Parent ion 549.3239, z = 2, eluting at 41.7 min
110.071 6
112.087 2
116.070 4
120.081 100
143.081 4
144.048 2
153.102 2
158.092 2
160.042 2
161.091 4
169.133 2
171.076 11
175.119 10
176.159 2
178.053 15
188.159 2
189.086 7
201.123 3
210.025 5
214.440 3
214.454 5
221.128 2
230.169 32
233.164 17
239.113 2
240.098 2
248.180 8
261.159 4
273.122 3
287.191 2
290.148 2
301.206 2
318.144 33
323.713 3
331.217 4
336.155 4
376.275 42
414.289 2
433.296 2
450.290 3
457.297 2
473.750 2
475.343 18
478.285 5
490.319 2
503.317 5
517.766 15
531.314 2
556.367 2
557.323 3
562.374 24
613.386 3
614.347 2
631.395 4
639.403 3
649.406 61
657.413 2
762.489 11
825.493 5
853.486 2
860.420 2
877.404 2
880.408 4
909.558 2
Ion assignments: 376.275 y(1) +K(tmt), 475.343 y(2) +V, 562.374 y(3) +S, 649.406 y(4) +S, 762.489 y(5) +I, 909.558 y(6) +F, 189.086 b(2) +ST, 336.155 b(3) +F, 631.395 y(4)-H2O, 171.076 b(2)-H2O, 318.144 b(3)-H2O, 161.091 a(2), 201.123 internal IS, 233.164 internal FI-CO, 261.159 internal FI, 120.081 imm(F), 230.169 intact tag
Possible sequences:
1) STFISSVK(tmt) [0.99]
Mods: a TMT 6/10/11-plex tag on K8 | Chemical formula: C47[13C]4H85N10[15N]O15 | Mass error: +0.1 ppm | Explained intensity: 69% | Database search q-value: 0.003

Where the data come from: Digest: trypsin.